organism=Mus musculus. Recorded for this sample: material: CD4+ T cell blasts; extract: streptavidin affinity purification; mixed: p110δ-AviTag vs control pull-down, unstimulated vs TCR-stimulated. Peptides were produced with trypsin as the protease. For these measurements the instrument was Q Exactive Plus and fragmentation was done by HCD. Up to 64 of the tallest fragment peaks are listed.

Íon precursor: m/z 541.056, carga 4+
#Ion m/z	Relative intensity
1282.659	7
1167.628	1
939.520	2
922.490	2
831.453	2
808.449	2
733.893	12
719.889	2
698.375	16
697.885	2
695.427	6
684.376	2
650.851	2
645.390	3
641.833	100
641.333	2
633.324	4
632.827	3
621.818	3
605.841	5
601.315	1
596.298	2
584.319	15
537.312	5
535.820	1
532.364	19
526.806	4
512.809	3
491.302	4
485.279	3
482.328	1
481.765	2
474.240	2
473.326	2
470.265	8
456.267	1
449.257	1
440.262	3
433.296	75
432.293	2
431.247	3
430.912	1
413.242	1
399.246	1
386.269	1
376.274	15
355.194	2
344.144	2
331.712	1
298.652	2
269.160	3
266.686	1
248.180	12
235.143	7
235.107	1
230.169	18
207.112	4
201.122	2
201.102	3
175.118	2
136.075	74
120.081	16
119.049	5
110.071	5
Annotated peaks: 136.075 = Y immonium; 207.112 = int. AY-CO; 230.169 = intact tag; 235.107 = int. AY; 266.686 = y3²⁺; 331.712 = b3²⁺; 344.144 = int. LDD; 376.274 = y1; 386.269 = b1; 413.242 = b4²⁺; 433.296 = y2; 470.265 = b5²⁺; 482.328 = b2-NH3; 526.806 = b6²⁺; 532.364 = y3; 584.319 = b7²⁺; 632.827 = b8-H2O²⁺; 633.324 = b8-NH3²⁺; 641.833 = b8²⁺; 645.390 = b3-NH3; 695.427 = y4; 698.375 = b9²⁺; 733.893 = b10²⁺; 808.449 = b4-NH3; 922.490 = b5-NH3; 939.520 = b5; 1167.628 = b7; 1282.659 = b8
Best candidate: (+229.16)-RLYYNLDDIAYVGK(+229.16)
Certainty: 99%
Mods: a TMT 6/10/11-plex tag on the N-terminus and a TMT 6/10/11-plex tag on K14
Intensity explained: 77%
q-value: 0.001